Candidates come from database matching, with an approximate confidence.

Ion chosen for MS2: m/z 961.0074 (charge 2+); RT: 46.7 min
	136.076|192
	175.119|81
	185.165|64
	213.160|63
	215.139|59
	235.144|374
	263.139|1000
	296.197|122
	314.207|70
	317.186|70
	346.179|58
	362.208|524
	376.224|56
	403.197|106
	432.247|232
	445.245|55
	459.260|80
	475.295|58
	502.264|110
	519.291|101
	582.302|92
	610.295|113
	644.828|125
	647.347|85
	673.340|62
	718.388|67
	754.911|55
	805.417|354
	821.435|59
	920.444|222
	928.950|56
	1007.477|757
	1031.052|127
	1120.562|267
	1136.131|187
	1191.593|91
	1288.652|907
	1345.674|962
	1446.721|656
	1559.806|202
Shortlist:
#1 VYVLTGPALSDSAQSSVAR, firm, 99%
PTMs: none
Calculated monoisotopic mass: 1919.9953 Da
Precursor mass error: +2.6 ppm
Intensity explained: 86%
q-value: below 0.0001
Protein's organism: Frankia alni
Precursor neutral mass: 1920.000 Da
Assigned peaks:
	136.076|192 = Imm-Y
	175.119|81 = y1
	185.165|64 = internal-VL-CO
	213.160|63 = internal-VL
	215.139|59 = internal-LT
	235.144|374 = a2
	263.139|1000 = b2
	296.197|122 = internal-VLT-H2O
	314.207|70 = internal-VLT
	317.186|70 = n/a
	346.179|58 = n/a
	362.208|524 = b3
	376.224|56 = internal-YVL
	403.197|106 = n/a
	432.247|232 = n/a
	445.245|55 = n/a
	459.260|80 = n/a
	475.295|58 = b4
	502.264|110 = y5-NH3
	519.291|101 = y5
	582.302|92 = n/a
	610.295|113 = n/a
	644.828|125 = y13²⁺
	647.347|85 = y6
	673.340|62 = y14²⁺
	718.388|67 = y7
	754.911|55 = n/a
	805.417|354 = y8
	821.435|59 = y17-NH3²⁺
	920.444|222 = y9
	928.950|56 = n/a
	1007.477|757 = y10
	1031.052|127 = n/a
	1120.562|267 = y11
	1136.131|187 = n/a
	1191.593|91 = y12
	1288.652|907 = y13
	1345.674|962 = y14
	1446.721|656 = y15
	1559.806|202 = y16

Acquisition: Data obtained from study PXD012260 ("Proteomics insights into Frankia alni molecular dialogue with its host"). Sampled organism(s): Frankia alni ACN14a. The sample: strain: ACN14a. Digestion: trypsin. MS used: Q Exactive.